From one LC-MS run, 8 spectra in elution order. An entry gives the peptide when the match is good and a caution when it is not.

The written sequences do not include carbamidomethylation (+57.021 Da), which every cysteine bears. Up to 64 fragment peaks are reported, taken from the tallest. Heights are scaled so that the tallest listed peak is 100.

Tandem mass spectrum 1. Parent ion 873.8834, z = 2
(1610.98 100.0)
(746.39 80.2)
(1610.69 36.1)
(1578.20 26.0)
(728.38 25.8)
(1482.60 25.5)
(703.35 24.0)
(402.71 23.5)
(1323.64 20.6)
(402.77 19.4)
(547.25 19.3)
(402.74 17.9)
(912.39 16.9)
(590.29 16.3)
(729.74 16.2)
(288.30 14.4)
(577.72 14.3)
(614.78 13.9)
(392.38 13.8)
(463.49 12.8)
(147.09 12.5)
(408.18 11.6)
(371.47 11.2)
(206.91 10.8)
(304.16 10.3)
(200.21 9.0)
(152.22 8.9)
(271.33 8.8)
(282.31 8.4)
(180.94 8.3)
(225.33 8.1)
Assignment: LCHSSAICDRENER
Est. probability: 60%
Matched peaks:
(1610.98 100.0) <?>
(746.39 80.2) <?>
(1610.69 36.1) <?>
(1578.20 26.0) <?>
(728.38 25.8) <?>
(1482.60 25.5) <?>
(703.35 24.0) <y5+>
(402.71 23.5) <?>
(1323.64 20.6) <?>
(402.77 19.4) <?>
(547.25 19.3) <y4+>
(402.74 17.9) <?>
(912.39 16.9) <?>
(590.29 16.3) <?>
(729.74 16.2) <?>
(288.30 14.4) <?>
(577.72 14.3) <?>
(614.78 13.9) <?>
(392.38 13.8) <?>
(463.49 12.8) <?>
(147.09 12.5) <?>
(408.18 11.6) <?>
(371.47 11.2) <?>
(206.91 10.8) <?>
(304.16 10.3) <y2+>
(200.21 9.0) <?>
(152.22 8.9) <?>
(271.33 8.8) <?>
(282.31 8.4) <?>
(180.94 8.3) <?>
(225.33 8.1) <?>

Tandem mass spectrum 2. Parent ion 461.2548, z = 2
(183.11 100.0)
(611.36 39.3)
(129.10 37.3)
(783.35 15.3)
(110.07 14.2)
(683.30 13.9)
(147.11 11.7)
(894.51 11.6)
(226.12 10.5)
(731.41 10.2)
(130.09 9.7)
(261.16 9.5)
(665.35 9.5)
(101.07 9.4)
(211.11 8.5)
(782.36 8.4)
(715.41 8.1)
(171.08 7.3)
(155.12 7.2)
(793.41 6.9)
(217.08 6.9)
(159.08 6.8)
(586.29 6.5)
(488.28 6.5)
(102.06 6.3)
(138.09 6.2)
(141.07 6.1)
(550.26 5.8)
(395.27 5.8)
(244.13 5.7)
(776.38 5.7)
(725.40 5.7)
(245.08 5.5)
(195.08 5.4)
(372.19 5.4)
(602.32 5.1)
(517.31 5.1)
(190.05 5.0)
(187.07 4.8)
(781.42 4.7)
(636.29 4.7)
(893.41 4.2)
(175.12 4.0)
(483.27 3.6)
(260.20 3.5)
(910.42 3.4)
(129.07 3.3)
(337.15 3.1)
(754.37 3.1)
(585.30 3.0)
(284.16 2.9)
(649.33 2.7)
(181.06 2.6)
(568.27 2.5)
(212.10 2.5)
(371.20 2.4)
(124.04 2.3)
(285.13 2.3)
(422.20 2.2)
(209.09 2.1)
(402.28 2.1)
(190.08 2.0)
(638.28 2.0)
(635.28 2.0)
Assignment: KQFEELK
Est. probability: 90%
Mods: none
Formula: C42H68N10O13
Error: -1.8 ppm
Matched peaks:
(183.11 100.0) <?>
(611.36 39.3) <?>
(129.10 37.3) <y1-H2O+>
(783.35 15.3) <?>
(110.07 14.2) <?>
(683.30 13.9) <?>
(147.11 11.7) <y1+>
(894.51 11.6) <?>
(226.12 10.5) <?>
(731.41 10.2) <?>
(130.09 9.7) <y1-NH3+>
(261.16 9.5) <?>
(665.35 9.5) <y5+>
(101.07 9.4) <immonium Q>
(211.11 8.5) <?>
(782.36 8.4) <?>
(715.41 8.1) <?>
(171.08 7.3) <?>
(155.12 7.2) <?>
(793.41 6.9) <y6+>
(217.08 6.9) <?>
(159.08 6.8) <?>
(586.29 6.5) <?>
(488.28 6.5) <?>
(102.06 6.3) <immonium E>
(138.09 6.2) <?>
(141.07 6.1) <?>
(550.26 5.8) <?>
(395.27 5.8) <?>
(244.13 5.7) <?>
(776.38 5.7) <y6-NH3+>
(725.40 5.7) <?>
(245.08 5.5) <?>
(195.08 5.4) <?>
(372.19 5.4) <?>
(602.32 5.1) <?>
(517.31 5.1) <?>
(190.05 5.0) <?>
(187.07 4.8) <?>
(781.42 4.7) <?>
(636.29 4.7) <?>
(893.41 4.2) <?>
(175.12 4.0) <?>
(483.27 3.6) <?>
(260.20 3.5) <y2+>
(910.42 3.4) <?>
(129.07 3.3) <?>
(337.15 3.1) <?>
(754.37 3.1) <?>
(585.30 3.0) <?>
(284.16 2.9) <?>
(649.33 2.7) <?>
(181.06 2.6) <?>
(568.27 2.5) <?>
(212.10 2.5) <?>
(371.20 2.4) <?>
(124.04 2.3) <?>
(285.13 2.3) <?>
(422.20 2.2) <?>
(209.09 2.1) <?>
(402.28 2.1) <?>
(190.08 2.0) <?>
(638.28 2.0) <?>
(635.28 2.0) <?>

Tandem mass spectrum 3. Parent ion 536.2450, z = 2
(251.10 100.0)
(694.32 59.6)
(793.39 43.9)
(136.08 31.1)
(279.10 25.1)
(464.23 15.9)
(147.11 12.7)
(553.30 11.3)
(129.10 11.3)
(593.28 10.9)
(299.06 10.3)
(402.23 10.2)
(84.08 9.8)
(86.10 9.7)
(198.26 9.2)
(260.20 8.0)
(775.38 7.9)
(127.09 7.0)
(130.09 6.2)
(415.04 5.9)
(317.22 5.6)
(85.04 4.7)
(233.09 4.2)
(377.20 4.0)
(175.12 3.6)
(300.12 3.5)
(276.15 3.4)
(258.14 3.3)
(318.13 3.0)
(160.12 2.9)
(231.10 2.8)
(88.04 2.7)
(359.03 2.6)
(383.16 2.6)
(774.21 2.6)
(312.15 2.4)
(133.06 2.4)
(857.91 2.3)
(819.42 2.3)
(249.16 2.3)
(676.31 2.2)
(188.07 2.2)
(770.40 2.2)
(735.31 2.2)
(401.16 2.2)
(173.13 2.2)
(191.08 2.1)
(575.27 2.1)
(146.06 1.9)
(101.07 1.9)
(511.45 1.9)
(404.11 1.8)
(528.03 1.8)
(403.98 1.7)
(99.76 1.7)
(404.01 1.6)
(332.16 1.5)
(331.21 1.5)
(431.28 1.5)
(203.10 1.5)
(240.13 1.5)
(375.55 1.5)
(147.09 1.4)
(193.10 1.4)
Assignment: DYVTESTEK
Est. probability: 99%
Mods: none
Formula: C45H70N10O20
Error: -1.2 ppm
Matched peaks:
(251.10 100.0) <a2+>
(694.32 59.6) <y6+>
(793.39 43.9) <y7+>
(136.08 31.1) <immonium Y>
(279.10 25.1) <b2+>
(464.23 15.9) <y4+>
(147.11 12.7) <y1+>
(553.30 11.3) <?>
(129.10 11.3) <y1-H2O+>
(593.28 10.9) <y5+>
(299.06 10.3) <?>
(402.23 10.2) <?>
(84.08 9.8) <immonium K-NH3>
(86.10 9.7) <?>
(198.26 9.2) <?>
(260.20 8.0) <?>
(775.38 7.9) <y7-H2O+>
(127.09 7.0) <?>
(130.09 6.2) <y1-NH3+>
(415.04 5.9) <?>
(317.22 5.6) <?>
(85.04 4.7) <?>
(233.09 4.2) <?>
(377.20 4.0) <y3+>
(175.12 3.6) <?>
(300.12 3.5) <internal TES-H2O>
(276.15 3.4) <y2+>
(258.14 3.3) <y2-H2O+>
(318.13 3.0) <internal TES>
(160.12 2.9) <?>
(231.10 2.8) <internal TE>
(88.04 2.7) <a1+>
(359.03 2.6) <?>
(383.16 2.6) <?>
(774.21 2.6) <?>
(312.15 2.4) <?>
(133.06 2.4) <?>
(857.91 2.3) <?>
(819.42 2.3) <?>
(249.16 2.3) <?>
(676.31 2.2) <y6-H2O+>
(188.07 2.2) <?>
(770.40 2.2) <?>
(735.31 2.2) <?>
(401.16 2.2) <?>
(173.13 2.2) <?>
(191.08 2.1) <?>
(575.27 2.1) <y5-H2O+>
(146.06 1.9) <?>
(101.07 1.9) <?>
(511.45 1.9) <?>
(404.11 1.8) <?>
(528.03 1.8) <?>
(403.98 1.7) <?>
(99.76 1.7) <?>
(404.01 1.6) <?>
(332.16 1.5) <?>
(331.21 1.5) <?>
(431.28 1.5) <?>
(203.10 1.5) <internal TE-CO>
(240.13 1.5) <?>
(375.55 1.5) <?>
(147.09 1.4) <?>
(193.10 1.4) <?>

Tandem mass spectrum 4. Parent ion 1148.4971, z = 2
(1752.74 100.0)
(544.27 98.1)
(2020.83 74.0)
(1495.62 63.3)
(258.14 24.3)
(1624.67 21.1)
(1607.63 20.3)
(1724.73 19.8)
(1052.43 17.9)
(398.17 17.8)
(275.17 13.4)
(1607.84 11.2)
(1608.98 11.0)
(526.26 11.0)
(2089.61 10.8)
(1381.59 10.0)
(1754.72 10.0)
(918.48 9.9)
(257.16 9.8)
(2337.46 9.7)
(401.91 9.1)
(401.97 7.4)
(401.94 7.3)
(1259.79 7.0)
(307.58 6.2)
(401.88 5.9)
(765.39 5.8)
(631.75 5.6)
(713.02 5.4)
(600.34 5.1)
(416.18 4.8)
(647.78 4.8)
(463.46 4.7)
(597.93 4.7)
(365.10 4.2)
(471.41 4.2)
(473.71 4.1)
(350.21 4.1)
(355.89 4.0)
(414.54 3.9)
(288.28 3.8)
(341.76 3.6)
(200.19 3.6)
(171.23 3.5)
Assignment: SSSFQEDRDQSIDEQPGDQK
Est. probability: 90%
Mods: none
Formula: C92H142N28O41
Error: -4.0 ppm
Protein: SBF2 domain-containing protein (A0A3Q0KMZ7)
Taxon: Schistosoma mansoni
Matched peaks:
(1752.74 100.0) <b15+>
(544.27 98.1) <y5+>
(2020.83 74.0) <?>
(1495.62 63.3) <b13+>
(258.14 24.3) <y2-NH3+>
(1624.67 21.1) <b14+>
(1607.63 20.3) <b14-NH3+>
(1724.73 19.8) <a15+>
(1052.43 17.9) <b9+>
(398.17 17.8) <internal QPGD>
(275.17 13.4) <y2+>
(1607.84 11.2) <?>
(1608.98 11.0) <?>
(526.26 11.0) <y5-H2O+>
(2089.61 10.8) <?>
(1381.59 10.0) <?>
(1754.72 10.0) <?>
(918.48 9.9) <?>
(257.16 9.8) <y2-H2O+>
(2337.46 9.7) <?>
(401.91 9.1) <?>
(401.97 7.4) <?>
(401.94 7.3) <?>
(1259.79 7.0) <?>
(307.58 6.2) <?>
(401.88 5.9) <?>
(765.39 5.8) <?>
(631.75 5.6) <?>
(713.02 5.4) <?>
(600.34 5.1) <?>
(416.18 4.8) <?>
(647.78 4.8) <?>
(463.46 4.7) <?>
(597.93 4.7) <?>
(365.10 4.2) <?>
(471.41 4.2) <?>
(473.71 4.1) <?>
(350.21 4.1) <?>
(355.89 4.0) <?>
(414.54 3.9) <?>
(288.28 3.8) <?>
(341.76 3.6) <?>
(200.19 3.6) <?>
(171.23 3.5) <?>

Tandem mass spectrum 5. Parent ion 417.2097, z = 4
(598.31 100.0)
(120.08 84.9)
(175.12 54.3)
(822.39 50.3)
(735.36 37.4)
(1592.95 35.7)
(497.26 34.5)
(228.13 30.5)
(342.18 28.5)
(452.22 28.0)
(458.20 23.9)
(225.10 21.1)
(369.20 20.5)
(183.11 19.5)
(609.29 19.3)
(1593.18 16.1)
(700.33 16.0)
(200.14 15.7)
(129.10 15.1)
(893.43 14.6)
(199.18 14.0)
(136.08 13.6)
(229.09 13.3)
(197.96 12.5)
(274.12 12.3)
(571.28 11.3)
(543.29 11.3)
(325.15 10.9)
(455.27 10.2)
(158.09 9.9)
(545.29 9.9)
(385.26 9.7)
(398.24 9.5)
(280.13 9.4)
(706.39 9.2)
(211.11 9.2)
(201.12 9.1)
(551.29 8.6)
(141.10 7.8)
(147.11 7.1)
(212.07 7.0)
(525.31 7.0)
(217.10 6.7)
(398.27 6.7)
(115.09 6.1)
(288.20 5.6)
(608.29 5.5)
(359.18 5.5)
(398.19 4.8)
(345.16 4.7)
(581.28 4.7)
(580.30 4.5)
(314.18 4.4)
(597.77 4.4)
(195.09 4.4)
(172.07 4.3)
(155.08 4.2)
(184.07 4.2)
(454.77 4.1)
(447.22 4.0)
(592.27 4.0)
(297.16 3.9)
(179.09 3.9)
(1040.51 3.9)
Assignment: LNNIGNFASHTQGHR
Est. probability: 99%
Mods: none
Formula: C70H108N26O22
Error: -2.1 ppm
Matched peaks:
(598.31 100.0) <y5+>
(120.08 84.9) <immonium F>
(175.12 54.3) <y1+>
(822.39 50.3) <y7+>
(735.36 37.4) <y6+>
(1592.95 35.7) <?>
(497.26 34.5) <y4+>
(228.13 30.5) <b2+>
(342.18 28.5) <b3+>
(452.22 28.0) <?>
(458.20 23.9) <?>
(225.10 21.1) <internal SH>
(369.20 20.5) <y3+>
(183.11 19.5) <?>
(609.29 19.3) <b6-NH3+>
(1593.18 16.1) <?>
(700.33 16.0) <?>
(200.14 15.7) <a2+>
(129.10 15.1) <?>
(893.43 14.6) <y8+>
(199.18 14.0) <?>
(136.08 13.6) <?>
(229.09 13.3) <internal NN>
(197.96 12.5) <?>
(274.12 12.3) <?>
(571.28 11.3) <?>
(543.29 11.3) <?>
(325.15 10.9) <b3-NH3+>
(455.27 10.2) <b4+>
(158.09 9.9) <y1-NH3+>
(545.29 9.9) <?>
(385.26 9.7) <?>
(398.24 9.5) <?>
(280.13 9.4) <?>
(706.39 9.2) <?>
(211.11 9.2) <b2-NH3+>
(201.12 9.1) <?>
(551.29 8.6) <?>
(141.10 7.8) <?>
(147.11 7.1) <?>
(212.07 7.0) <?>
(525.31 7.0) <?>
(217.10 6.7) <?>
(398.27 6.7) <?>
(115.09 6.1) <?>
(288.20 5.6) <?>
(608.29 5.5) <?>
(359.18 5.5) <y6-H2O++>
(398.19 4.8) <?>
(345.16 4.7) <?>
(581.28 4.7) <y5-NH3+>
(580.30 4.5) <y5-H2O+>
(314.18 4.4) <a3+>
(597.77 4.4) <y11-NH3++>
(195.09 4.4) <internal GH>
(172.07 4.3) <internal GN>
(155.08 4.2) <?>
(184.07 4.2) <?>
(454.77 4.1) <?>
(447.22 4.0) <y8++>
(592.27 4.0) <?>
(297.16 3.9) <?>
(179.09 3.9) <?>
(1040.51 3.9) <y9+>

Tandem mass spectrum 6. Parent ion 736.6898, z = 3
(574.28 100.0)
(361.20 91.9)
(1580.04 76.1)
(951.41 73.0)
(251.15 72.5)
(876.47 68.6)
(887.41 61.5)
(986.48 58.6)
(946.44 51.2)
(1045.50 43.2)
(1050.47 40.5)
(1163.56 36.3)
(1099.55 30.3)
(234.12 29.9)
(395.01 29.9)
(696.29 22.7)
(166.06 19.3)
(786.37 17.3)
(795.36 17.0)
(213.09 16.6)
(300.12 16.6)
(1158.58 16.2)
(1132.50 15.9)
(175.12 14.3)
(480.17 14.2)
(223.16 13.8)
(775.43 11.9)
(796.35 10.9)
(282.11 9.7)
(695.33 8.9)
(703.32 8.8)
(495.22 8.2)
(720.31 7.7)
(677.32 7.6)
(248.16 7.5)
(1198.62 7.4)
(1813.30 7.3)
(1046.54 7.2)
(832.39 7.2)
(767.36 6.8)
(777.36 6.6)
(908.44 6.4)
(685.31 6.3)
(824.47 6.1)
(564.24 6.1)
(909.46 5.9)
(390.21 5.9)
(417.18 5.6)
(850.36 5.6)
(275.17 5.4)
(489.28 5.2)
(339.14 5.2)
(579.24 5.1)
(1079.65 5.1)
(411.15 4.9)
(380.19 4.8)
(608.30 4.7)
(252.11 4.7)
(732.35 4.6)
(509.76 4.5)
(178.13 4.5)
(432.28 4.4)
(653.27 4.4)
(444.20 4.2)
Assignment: LHEDLSHNVLVTM[+15.9949]EPDSGAK
Est. probability: 99%
Mods: oxidation on M13
Formula: C93H150N26O34S
Error: -2.4 ppm
Protein: Voltage-dependent anion-selective channel,putative (G4M1U8)
Taxon: Schistosoma mansoni
Matched peaks:
(574.28 100.0) <y6+>
(361.20 91.9) <?>
(1580.04 76.1) <?>
(951.41 73.0) <y9+>
(251.15 72.5) <b2+>
(876.47 68.6) <?>
(887.41 61.5) <y9-CH4SO+>
(986.48 58.6) <y10-CH4SO+>
(946.44 51.2) <b8+>
(1045.50 43.2) <b9+>
(1050.47 40.5) <y10+>
(1163.56 36.3) <y11+>
(1099.55 30.3) <y11-CH4SO+>
(234.12 29.9) <?>
(395.01 29.9) <?>
(696.29 22.7) <?>
(166.06 19.3) <?>
(786.37 17.3) <y8-CH4SO+>
(795.36 17.0) <?>
(213.09 16.6) <?>
(300.12 16.6) <internal PDS>
(1158.58 16.2) <b10+>
(1132.50 15.9) <?>
(175.12 14.3) <?>
(480.17 14.2) <?>
(223.16 13.8) <a2+>
(775.43 11.9) <?>
(796.35 10.9) <?>
(282.11 9.7) <internal PDS-H2O>
(695.33 8.9) <b6+>
(703.32 8.8) <y7+>
(495.22 8.2) <b4+>
(720.31 7.7) <?>
(677.32 7.6) <b6-H2O+>
(248.16 7.5) <?>
(1198.62 7.4) <y12-CH4SO+>
(1813.30 7.3) <?>
(1046.54 7.2) <?>
(832.39 7.2) <b7+>
(767.36 6.8) <?>
(777.36 6.6) <?>
(908.44 6.4) <?>
(685.31 6.3) <y7-H2O+>
(824.47 6.1) <?>
(564.24 6.1) <?>
(909.46 5.9) <?>
(390.21 5.9) <?>
(417.18 5.6) <?>
(850.36 5.6) <y8+>
(275.17 5.4) <y3+>
(489.28 5.2) <?>
(339.14 5.2) <internal SHN>
(579.24 5.1) <?>
(1079.65 5.1) <?>
(411.15 4.9) <?>
(380.19 4.8) <b3+>
(608.30 4.7) <b5+>
(252.11 4.7) <?>
(732.35 4.6) <?>
(509.76 4.5) <?>
(178.13 4.5) <?>
(432.28 4.4) <?>
(653.27 4.4) <?>
(444.20 4.2) <?>

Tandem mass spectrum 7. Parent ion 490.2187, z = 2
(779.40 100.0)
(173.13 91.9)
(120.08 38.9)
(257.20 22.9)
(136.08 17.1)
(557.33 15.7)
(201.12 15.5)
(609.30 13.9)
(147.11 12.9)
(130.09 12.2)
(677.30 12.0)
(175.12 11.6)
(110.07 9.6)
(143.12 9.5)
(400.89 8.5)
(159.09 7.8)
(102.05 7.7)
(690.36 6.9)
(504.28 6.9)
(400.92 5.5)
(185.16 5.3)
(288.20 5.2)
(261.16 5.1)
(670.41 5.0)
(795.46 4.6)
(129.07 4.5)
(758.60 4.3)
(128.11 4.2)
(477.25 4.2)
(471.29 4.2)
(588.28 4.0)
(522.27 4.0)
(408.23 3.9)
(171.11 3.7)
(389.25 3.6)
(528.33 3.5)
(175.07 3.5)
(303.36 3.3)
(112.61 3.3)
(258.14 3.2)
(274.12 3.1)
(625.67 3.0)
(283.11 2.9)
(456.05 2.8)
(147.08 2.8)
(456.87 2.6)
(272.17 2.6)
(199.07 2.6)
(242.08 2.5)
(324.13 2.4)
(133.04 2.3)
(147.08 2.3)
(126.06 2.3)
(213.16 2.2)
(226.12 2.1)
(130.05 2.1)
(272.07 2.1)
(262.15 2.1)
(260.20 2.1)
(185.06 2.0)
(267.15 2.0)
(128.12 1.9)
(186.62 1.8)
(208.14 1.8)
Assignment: ECWDITR
Est. probability: 90%
Mods: only the fixed ones
Formula: C41H62N12O14S
Error: -0.1 ppm
Protein: Glutamate--cysteine ligase (A0A3Q0KCJ1)
Taxon: Schistosoma mansoni
Matched peaks:
(779.40 100.0) <?>
(173.13 91.9) <?>
(120.08 38.9) <?>
(257.20 22.9) <?>
(136.08 17.1) <?>
(557.33 15.7) <?>
(201.12 15.5) <?>
(609.30 13.9) <?>
(147.11 12.9) <?>
(130.09 12.2) <?>
(677.30 12.0) <?>
(175.12 11.6) <y1+>
(110.07 9.6) <?>
(143.12 9.5) <?>
(400.89 8.5) <?>
(159.09 7.8) <immonium W>
(102.05 7.7) <a1+>
(690.36 6.9) <y5+>
(504.28 6.9) <y4+>
(400.92 5.5) <?>
(185.16 5.3) <?>
(288.20 5.2) <?>
(261.16 5.1) <?>
(670.41 5.0) <?>
(795.46 4.6) <?>
(129.07 4.5) <?>
(758.60 4.3) <?>
(128.11 4.2) <?>
(477.25 4.2) <?>
(471.29 4.2) <?>
(588.28 4.0) <?>
(522.27 4.0) <?>
(408.23 3.9) <?>
(171.11 3.7) <?>
(389.25 3.6) <y3+>
(528.33 3.5) <?>
(175.07 3.5) <?>
(303.36 3.3) <?>
(112.61 3.3) <?>
(258.14 3.2) <?>
(274.12 3.1) <?>
(625.67 3.0) <?>
(283.11 2.9) <?>
(456.05 2.8) <?>
(147.08 2.8) <?>
(456.87 2.6) <?>
(272.17 2.6) <?>
(199.07 2.6) <?>
(242.08 2.5) <?>
(324.13 2.4) <?>
(133.04 2.3) <immonium C(cam)>
(147.08 2.3) <?>
(126.06 2.3) <?>
(213.16 2.2) <?>
(226.12 2.1) <?>
(130.05 2.1) <?>
(272.07 2.1) <b2-H2O+>
(262.15 2.1) <?>
(260.20 2.1) <?>
(185.06 2.0) <?>
(267.15 2.0) <?>
(128.12 1.9) <?>
(186.62 1.8) <?>
(208.14 1.8) <?>
Likely interfering peptide: SIGLSNFNK (2+), giving y1+ 147.11, b2+ 201.12, b3+ 258.14, y2+ 261.16, y3+ 408.23, y4+ 522.27, y5+ 609.30, y7+ 779.40

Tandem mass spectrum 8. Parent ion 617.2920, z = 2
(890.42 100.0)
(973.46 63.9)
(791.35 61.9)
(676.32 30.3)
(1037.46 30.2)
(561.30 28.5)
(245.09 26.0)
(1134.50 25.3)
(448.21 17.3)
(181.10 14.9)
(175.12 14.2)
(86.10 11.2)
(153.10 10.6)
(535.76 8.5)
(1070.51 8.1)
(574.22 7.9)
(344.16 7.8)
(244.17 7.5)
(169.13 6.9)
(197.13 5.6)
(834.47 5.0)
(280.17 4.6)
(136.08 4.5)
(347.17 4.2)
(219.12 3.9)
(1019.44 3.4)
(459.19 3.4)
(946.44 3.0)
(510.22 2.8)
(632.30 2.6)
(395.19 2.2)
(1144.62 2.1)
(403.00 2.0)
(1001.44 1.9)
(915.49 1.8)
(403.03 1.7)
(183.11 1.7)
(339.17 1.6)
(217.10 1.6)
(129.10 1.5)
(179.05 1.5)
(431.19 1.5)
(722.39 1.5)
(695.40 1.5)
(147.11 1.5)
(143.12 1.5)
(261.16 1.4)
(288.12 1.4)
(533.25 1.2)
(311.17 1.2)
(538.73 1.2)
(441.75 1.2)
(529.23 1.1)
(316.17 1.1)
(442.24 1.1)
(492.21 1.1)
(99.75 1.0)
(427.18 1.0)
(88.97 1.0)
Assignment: VPM[+15.9949]VDDITGDR
Est. probability: 99%
Mods: oxidation on M3
Formula: C50H84N14O20S
Error: -1.0 ppm
Protein: Adenylate kinase 2 (Smp_061940, A0A3Q0KGQ7)
Taxon: Schistosoma mansoni
Matched peaks:
(890.42 100.0) <y8+>
(973.46 63.9) <y9-CH4SO+>
(791.35 61.9) <y7+>
(676.32 30.3) <y6+>
(1037.46 30.2) <y9+>
(561.30 28.5) <y5+>
(245.09 26.0) <internal PM[+15.9949]>
(1134.50 25.3) <y10+>
(448.21 17.3) <y4+>
(181.10 14.9) <?>
(175.12 14.2) <y1+>
(86.10 11.2) <immonium L/I>
(153.10 10.6) <?>
(535.76 8.5) <?>
(1070.51 8.1) <y10-CH4SO+>
(574.22 7.9) <internal PM[+15.9949]VDD>
(344.16 7.8) <b3+>
(244.17 7.5) <?>
(169.13 6.9) <a2+>
(197.13 5.6) <b2+>
(834.47 5.0) <?>
(280.17 4.6) <b3-CH4SO+>
(136.08 4.5) <?>
(347.17 4.2) <y3+>
(219.12 3.9) <?>
(1019.44 3.4) <y9-H2O+>
(459.19 3.4) <internal PM[+15.9949]VD>
(946.44 3.0) <?>
(510.22 2.8) <?>
(632.30 2.6) <?>
(395.19 2.2) <?>
(1144.62 2.1) <?>
(403.00 2.0) <?>
(1001.44 1.9) <?>
(915.49 1.8) <?>
(403.03 1.7) <?>
(183.11 1.7) <?>
(339.17 1.6) <?>
(217.10 1.6) <internal PM[+15.9949]-CO>
(129.10 1.5) <?>
(179.05 1.5) <?>
(431.19 1.5) <y4-NH3+>
(722.39 1.5) <?>
(695.40 1.5) <?>
(147.11 1.5) <?>
(143.12 1.5) <?>
(261.16 1.4) <?>
(288.12 1.4) <?>
(533.25 1.2) <?>
(311.17 1.2) <?>
(538.73 1.2) <?>
(441.75 1.2) <?>
(529.23 1.1) <?>
(316.17 1.1) <a3+>
(442.24 1.1) <?>
(492.21 1.1) <?>
(99.75 1.0) <?>
(427.18 1.0) <?>
(88.97 1.0) <?>

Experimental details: The biological material was derived from Schistosoma mansoni. Dissected worm fragments were sonicated, denatured with RapiGest, reduced, alkylated and trypsin-digested; 700 ng of peptides per run were separated over a 90 min gradient on a Q Exactive HF in positive mode with Top16 DDA. Sample conditions: material: esophageal fragment of adult worm; time: adult, 45 days after mouse infection. Cleavage enzyme: trypsin. The instrument was Q Exactive HF.